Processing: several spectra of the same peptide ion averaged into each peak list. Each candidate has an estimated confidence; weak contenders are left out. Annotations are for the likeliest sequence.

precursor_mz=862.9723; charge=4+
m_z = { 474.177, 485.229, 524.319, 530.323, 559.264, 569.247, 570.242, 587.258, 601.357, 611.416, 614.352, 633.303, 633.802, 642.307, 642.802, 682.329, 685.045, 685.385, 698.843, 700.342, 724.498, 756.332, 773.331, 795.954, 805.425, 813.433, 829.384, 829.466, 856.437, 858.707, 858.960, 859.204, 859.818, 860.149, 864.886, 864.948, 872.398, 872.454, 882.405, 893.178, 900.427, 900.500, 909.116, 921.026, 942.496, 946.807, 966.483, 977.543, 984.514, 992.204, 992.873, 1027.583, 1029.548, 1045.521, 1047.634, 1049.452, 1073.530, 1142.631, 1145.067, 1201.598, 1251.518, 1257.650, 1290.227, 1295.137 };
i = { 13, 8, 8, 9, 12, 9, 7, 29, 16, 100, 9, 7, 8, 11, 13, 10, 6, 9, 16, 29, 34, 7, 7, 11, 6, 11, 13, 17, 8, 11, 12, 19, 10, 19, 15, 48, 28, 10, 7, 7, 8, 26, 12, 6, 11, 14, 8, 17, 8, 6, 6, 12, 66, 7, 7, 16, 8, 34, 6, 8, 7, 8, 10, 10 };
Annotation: 611.416: y5, 724.498: y6, 1047.634: y8, 524.319: y8++, 977.543: y16++, 685.045: y17+++, 859.818: y22+++, 773.331: b6, 872.398: b7, 485.229: b8++, 642.307: b11++, 698.843: b12++, 1145.067: b20++, 1201.598: b21++, 909.116: b23+++, 946.807: b24+++, 633.303: b11-H2O++, 858.707: parent-NH3++++, 633.802: b11-H2O++ iso1, 642.802: b11++ iso1, 685.385: y17+++ iso1, 858.960: parent-NH3++++ iso1, 859.204: parent-NH3++++ iso2, 860.149: y22+++ iso1
Best hit: LSQFC(cam)HVPISNIVNLHDVTNIWHIPLLLR
Match confidence: very likely
Share of listed intensity explained: 41%; Residues whose order the peaks leave open: L1-H6, I9-N11, N14-N20, W22-H23, P25-R29

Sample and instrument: Derived from Zea mays. Fragmentation was done with CID.